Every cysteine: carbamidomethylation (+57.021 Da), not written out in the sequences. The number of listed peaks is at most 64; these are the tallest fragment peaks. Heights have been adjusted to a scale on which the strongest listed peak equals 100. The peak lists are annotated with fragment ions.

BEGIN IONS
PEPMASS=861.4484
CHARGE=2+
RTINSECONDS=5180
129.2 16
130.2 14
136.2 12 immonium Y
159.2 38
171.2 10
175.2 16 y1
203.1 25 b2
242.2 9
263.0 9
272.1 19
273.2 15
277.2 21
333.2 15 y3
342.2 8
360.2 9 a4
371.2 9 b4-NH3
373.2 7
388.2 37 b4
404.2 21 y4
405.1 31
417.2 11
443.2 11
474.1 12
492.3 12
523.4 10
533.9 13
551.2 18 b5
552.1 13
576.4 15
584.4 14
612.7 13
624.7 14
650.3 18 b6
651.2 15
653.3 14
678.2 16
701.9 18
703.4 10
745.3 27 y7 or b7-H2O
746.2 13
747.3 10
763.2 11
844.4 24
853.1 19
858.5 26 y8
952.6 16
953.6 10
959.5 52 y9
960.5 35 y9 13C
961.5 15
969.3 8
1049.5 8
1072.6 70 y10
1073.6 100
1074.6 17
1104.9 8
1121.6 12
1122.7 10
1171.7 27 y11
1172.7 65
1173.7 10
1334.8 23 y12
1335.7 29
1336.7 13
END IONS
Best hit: DSGQYVLTLQNVAGTR
Confidence in the match: 99%
Other possibilities: none close
Monoisotopic mass: 1720.8744 Da
Matched intensity: 35%
Bonds covered: 9 of 15
From protein: Titin isoform X1 (ttn.2, A0AC58GHF7)
Measured neutral mass: 1720.882 Da
Stretches of unproven order: D1-S2, G3-Q4, L9-V12, G14-T15

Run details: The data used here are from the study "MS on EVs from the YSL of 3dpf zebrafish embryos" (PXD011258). The sample analysed here came from Danio rerio. Experimental condition: material: extracellular vesicles. Protein digestion was performed with trypsin. Instrument and fragmentation method: LTQ Orbitrap, HCD. Fragment masses are of low resolution, good to about 0.5 m/z.